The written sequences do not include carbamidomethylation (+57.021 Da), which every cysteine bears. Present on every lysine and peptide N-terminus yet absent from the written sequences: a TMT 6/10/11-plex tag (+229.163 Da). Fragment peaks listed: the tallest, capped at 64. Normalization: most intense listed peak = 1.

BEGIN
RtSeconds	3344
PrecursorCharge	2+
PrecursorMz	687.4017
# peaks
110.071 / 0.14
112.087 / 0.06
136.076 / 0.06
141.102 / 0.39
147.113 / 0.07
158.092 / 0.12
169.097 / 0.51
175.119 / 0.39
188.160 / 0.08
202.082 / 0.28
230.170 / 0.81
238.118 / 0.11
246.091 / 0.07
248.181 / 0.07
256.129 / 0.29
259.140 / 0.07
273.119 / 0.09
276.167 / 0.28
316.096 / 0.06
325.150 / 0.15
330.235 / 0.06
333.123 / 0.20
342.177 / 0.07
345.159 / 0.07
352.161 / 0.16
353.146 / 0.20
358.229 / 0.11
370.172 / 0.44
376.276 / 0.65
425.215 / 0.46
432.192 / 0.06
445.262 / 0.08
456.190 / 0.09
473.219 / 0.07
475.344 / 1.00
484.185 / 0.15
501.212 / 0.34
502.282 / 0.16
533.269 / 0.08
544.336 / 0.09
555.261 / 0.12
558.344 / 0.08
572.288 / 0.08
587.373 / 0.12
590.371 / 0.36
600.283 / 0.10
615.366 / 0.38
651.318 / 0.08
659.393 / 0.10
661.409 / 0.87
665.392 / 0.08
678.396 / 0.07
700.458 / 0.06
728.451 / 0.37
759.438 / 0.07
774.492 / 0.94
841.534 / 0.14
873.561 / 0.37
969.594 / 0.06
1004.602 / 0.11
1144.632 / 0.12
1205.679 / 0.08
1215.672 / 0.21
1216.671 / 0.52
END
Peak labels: 175.119 is y1, 276.167 is y2, 533.269 is y4, 759.438 is y6, 502.282 is b3, 615.366 is b4, 728.451 is b5, 841.534 is b6, 969.594 is b7, 158.092 is y1-NH3, 259.140 is y2-NH3, 587.373 is a4, 700.458 is a5, 678.396 is prec-H2O++, 112.087 is immonium R-NH3, 230.170 is whole tag
Assignment: GTNLIIQETR
Match confidence: confident, 99%
Alternatives: -
Elemental formula: C56[13C]4H105N16[15N]O19; Theoretical neutral mass: 1372.7877 Da; Precursor error: +0.8 ppm; Explained intensity: 23%; Cleavages seen: 7 of 9; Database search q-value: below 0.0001; Protein: Protein MCM10 homolog (MCM10, Q7L590); Species: Homo sapiens; Measured neutral mass: 1372.789 Da; Order taken from the database: G1-N3

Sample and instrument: Sample origin: Homo sapiens. Sample details: strain: HEK293; material: cell lysate; treatment: anti-myc co-immunoprecipitation (PMP22 bait); extract: anti-myc immunoprecipitate; method: TMT 6-plex, MudPIT LC-MS/MS. Digestion enzyme: trypsin. Precursor fragmentation: HCD.